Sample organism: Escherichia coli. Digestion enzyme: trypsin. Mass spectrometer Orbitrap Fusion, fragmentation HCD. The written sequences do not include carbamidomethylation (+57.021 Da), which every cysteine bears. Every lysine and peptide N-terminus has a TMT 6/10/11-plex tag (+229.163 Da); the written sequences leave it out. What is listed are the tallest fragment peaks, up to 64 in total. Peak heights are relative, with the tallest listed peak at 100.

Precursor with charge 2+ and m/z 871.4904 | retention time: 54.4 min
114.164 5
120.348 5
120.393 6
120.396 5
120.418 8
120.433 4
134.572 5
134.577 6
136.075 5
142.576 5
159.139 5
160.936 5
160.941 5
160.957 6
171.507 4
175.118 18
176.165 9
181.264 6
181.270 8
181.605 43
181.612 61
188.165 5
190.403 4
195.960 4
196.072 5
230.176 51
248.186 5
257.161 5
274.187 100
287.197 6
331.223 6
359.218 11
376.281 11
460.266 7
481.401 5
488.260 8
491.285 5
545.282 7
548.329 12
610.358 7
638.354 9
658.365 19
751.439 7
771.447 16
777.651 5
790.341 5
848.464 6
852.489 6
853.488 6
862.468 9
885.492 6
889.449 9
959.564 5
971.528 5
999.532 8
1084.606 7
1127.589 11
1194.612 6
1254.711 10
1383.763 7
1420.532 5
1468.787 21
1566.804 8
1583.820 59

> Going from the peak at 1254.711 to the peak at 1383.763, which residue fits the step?
The gap amounts to 129.052; the matching residue is glutamate (E) at residue mass 129.043.

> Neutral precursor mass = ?
Applying (m/z − 1.00728) × 2 yields 1740.966 Da.

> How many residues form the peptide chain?
Residue count: 13.

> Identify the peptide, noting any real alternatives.
EEGLINNQILDVR
Assignment confidence: 99%

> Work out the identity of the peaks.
{"175.118": "y1", "257.161": "y2-NH3", "274.187": "y2", "331.223": "a1", "359.218": "b1", "460.266": "a2", "488.260": "b2", "545.282": "b3", "658.365": "b4", "771.447": "b5", "862.468": "prec-H2O^2", "885.492": "b6", "971.528": "y8", "999.532": "b7", "1084.606": "y9", "1127.589": "b8", "1254.711": "y11", "1383.763": "y12", "1468.787": "b11"}

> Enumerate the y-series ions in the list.
y1, y2, y8, y9, y11 and y12.